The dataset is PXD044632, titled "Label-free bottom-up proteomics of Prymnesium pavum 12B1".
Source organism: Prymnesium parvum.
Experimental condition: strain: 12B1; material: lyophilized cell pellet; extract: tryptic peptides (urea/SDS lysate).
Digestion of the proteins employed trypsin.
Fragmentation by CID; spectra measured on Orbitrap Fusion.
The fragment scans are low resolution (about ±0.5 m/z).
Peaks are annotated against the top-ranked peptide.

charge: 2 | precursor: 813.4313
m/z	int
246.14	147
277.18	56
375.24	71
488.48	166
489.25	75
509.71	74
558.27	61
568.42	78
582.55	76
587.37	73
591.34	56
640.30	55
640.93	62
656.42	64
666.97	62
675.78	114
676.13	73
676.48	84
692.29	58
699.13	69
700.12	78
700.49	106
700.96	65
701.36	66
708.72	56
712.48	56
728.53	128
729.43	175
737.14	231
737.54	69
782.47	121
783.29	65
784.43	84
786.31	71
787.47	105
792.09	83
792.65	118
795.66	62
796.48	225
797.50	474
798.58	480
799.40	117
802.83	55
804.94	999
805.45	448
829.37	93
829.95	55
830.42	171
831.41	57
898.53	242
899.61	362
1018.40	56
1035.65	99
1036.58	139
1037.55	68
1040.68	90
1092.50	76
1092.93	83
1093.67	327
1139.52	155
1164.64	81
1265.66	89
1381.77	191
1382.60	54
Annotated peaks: y2 (246.14); b2 (277.18); y3 (375.24); y4 (488.48); y11(2+) (582.55); y5 (587.37); b6 (591.34); y6 (700.49); y7 (797.50); b8 (829.37); y8 (898.53); y9 (1035.65); y10 (1092.50)
Match: YLADAGHTPLVLEAR
Assignment confidence: 99%
Modifications: none; Molecular formula: C73H116N20O22; Error: -5.7 ppm; Matched intensity: 20%; Neutral mass: 1624.848 Da; Residues whose order the peaks leave open: Y1-L2, A3-D4, A14-R15